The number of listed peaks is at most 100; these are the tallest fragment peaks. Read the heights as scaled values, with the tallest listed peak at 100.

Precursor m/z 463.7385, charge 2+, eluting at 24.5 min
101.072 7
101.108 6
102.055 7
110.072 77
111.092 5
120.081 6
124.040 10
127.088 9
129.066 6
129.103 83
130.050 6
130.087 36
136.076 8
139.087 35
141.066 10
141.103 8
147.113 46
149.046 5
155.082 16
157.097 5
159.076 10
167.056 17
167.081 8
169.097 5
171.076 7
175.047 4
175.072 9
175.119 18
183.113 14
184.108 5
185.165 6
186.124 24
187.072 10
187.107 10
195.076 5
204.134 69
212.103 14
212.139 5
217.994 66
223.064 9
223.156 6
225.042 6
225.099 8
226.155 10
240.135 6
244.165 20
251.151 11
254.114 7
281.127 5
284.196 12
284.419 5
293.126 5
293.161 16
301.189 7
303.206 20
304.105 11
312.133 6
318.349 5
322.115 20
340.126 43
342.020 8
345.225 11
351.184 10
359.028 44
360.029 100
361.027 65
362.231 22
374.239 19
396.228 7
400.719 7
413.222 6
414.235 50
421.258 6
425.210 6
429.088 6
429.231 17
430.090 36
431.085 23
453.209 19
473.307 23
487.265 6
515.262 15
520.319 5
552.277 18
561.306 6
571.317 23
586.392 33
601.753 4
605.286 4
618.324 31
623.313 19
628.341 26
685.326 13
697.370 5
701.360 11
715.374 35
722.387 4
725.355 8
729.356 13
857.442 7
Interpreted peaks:
y1 147.11
y7 561.31
y8 618.32
y9 715.37
b2 155.08
b3 212.10
y1-H2O 129.10
y1-NH3 130.09
y9-H2O 697.37
a2 127.09
a3 184.11
imm K 101.11
Likeliest peptide: GPGPGGGVGGSK (prob. 90%)
Precursor mass error: +0.8 ppm | Intensity explained: 17% | Backbone bonds with an ion: 5 of 11 | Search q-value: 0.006 | Protein match: Arf-GAP domain and FG repeat-containing protein 2 (Agfg2, Q80WC7) | Residues: 8-19 | Precursor neutral mass: 925.462 Da | Order not shown by the fragments: G1-P2, G6-S11
Further peaks fit a co-eluting peptide: DSHLVAVGK (2+), giving y2 204.13, y3 303.21, b3 340.13, y4 374.24, b4 453.21, y5 473.31, b5 552.28, y6 586.39, b6 623.31, b7 722.39

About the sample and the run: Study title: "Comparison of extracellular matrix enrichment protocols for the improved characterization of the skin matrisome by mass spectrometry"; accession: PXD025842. The analysed material came from Mus musculus. Sample details: material: back skin; extract: enzymatic decellularization (phospholipase A2). Proteins were digested with trypsin. The instrument was Q Exactive HF.